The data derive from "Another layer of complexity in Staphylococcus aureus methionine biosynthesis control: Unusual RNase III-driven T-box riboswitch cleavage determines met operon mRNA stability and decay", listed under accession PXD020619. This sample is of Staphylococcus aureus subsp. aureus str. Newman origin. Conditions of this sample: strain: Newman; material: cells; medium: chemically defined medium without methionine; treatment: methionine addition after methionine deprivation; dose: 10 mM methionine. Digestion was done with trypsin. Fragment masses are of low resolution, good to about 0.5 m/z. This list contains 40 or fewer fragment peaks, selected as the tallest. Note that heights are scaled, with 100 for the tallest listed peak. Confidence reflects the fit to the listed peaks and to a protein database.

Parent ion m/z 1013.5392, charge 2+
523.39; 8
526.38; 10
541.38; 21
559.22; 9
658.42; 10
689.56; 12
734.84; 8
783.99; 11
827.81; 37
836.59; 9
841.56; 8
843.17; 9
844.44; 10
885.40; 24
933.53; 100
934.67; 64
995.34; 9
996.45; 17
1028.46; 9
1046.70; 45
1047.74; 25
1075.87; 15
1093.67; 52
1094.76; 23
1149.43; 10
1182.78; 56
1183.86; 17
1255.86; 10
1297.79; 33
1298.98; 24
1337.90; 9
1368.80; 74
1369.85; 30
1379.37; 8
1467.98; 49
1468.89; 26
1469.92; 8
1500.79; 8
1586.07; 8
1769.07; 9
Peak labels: 526.38: y4, 689.56: y5, 836.59: y6, 933.53: y7, 1046.70: y8, 1182.78: y9, 1297.79: y10, 1368.80: y11, 1467.98: y12, 783.99: y13^2, 827.81: y14^2, 1769.07: y15, 885.40: y15^2, 559.22: b6, 658.42: b7, 844.44: b9, 1093.67: b11, 1337.90: b13, 1500.79: b14, 541.38: b6-H2O, 1586.07: a15, 934.67: y7 M+1, 1047.74: y8 M+1, 1094.76: b11 M+1, 1183.86: y9 M+1, 1298.98: y10 M+1, 1369.85: y11 M+1, 1468.89: y12 M+1
Proposed sequence: SAVDSVVADK[Label:13C(6)15N(2)]LPFYLEEK[Label:13C(6)15N(2)]
How sure: 0.99
Modified residues: a heavy SILAC label on K10 and a heavy SILAC label on K18
Molecular formula: C80[13C]12H144N16[15N]4O30
Calculated mass: 2025.0641 Da
Precursor error: -0.1 ppm
Cleavages seen: 12 of 17
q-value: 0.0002
Observed mass: 2025.064 Da
Residues whose order the peaks leave open: S1-V3, L15-K18